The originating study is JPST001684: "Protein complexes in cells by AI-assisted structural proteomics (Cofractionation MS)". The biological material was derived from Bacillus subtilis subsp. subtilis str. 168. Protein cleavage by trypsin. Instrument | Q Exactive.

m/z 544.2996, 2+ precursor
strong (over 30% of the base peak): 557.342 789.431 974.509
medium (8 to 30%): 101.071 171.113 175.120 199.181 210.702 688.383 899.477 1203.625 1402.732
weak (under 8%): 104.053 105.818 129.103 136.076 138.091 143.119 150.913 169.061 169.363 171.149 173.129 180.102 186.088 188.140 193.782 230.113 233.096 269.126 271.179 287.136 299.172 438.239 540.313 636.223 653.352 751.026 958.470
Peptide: IGQTMPTALR
Confidence: high
Chemical formula: C46H82N14O14S; Calculated monoisotopic mass: 1086.5856 Da; Precursor mass error: -0.8 ppm; Explained intensity: 77%; Protein match: Probable L-serine dehydratase, alpha chain (sdaAA, O34607); Residues: 257-266; Measured neutral mass: 1086.585 Da; Residues whose order the peaks leave open: P6-L9
Peak assignments: [(101.071, "immonium Q"), (104.053, "immonium M"), (143.119, "a2"), (171.113, "b2"), (175.120, "y1"), (186.088, "int GQ"), (230.113, "int QT"), (233.096, "int TM"), (269.126, "int GQT-H2O"), (271.179, "a3"), (287.136, "int GQT"), (299.172, "b3"), (540.313, "y5-NH3"), (557.342, "y5"), (688.383, "y6"), (789.431, "y7"), (899.477, "y8-H2O"), (974.509, "y9")]